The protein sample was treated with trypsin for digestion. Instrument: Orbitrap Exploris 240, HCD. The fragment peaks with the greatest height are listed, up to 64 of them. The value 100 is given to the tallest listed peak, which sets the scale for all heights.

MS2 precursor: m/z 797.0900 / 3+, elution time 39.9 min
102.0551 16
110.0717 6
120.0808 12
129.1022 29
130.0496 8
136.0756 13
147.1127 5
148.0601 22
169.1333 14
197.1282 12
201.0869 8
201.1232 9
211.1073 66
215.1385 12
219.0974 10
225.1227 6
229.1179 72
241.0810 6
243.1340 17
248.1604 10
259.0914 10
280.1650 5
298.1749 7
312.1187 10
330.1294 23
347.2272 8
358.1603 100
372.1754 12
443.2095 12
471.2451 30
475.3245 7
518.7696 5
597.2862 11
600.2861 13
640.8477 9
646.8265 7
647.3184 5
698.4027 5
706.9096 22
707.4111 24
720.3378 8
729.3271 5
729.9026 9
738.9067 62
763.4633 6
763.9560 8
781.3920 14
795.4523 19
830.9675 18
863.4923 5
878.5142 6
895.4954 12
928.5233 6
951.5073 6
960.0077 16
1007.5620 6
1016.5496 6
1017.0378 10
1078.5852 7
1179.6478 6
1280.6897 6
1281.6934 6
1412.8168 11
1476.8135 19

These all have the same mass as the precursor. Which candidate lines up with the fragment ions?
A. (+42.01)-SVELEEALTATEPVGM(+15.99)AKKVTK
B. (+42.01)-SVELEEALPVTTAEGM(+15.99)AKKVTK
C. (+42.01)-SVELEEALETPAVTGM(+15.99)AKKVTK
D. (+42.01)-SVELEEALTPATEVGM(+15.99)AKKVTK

It's B: (+42.01)-SVELEEALPVTTAEGM(+15.99)AKKVTK.

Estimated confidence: very high
Interpreted peaks: 102.0551 is a1 | 129.1022 is y1-H2O | 130.0496 is b1 | 147.1127 is y1 | 169.1333 is int. PV-CO | 197.1282 is int. PV | 201.0869 is int. EA | 201.1232 is a2 | 211.1073 is b2-H2O | 215.1385 is int. EL-CO | 225.1227 is int. EL-H2O | 229.1179 is b2 | 241.0810 is int. EE-H2O | 243.1340 is int. EL | 248.1604 is y2 | 259.0914 is int. EE | 280.1650 is int. PVT-H2O | 298.1749 is int. PVT | 312.1187 is int. EEA-H2O | 330.1294 is int. EEA | 347.2272 is y3 | 358.1603 is b3 | 372.1754 is int. ELE | 471.2451 is b4 | 475.3245 is y4 | 600.2861 is b5 | 640.8477 is y12^2 | 706.9096 is y14-CH4SO^2 | 707.4111 is y14-CH4SO^2 M+1 | 729.3271 is b6 | 729.9026 is y14-H2O^2 | 738.9067 is y14^2 | 795.4523 is y15^2 | 830.9675 is y16^2 | 863.4923 is y17-CH4SO^2 | 878.5142 is y8 | 895.4954 is y17^2 | 951.5073 is y18-NH3^2 | 960.0077 is y18^2 | 1007.5620 is y9 | 1016.5496 is y19^2 | 1078.5852 is y10 | 1179.6478 is y11 | 1280.6897 is y12 | 1281.6934 is y12 M+1 | 1412.8168 is y14-CH4SO | 1476.8135 is y14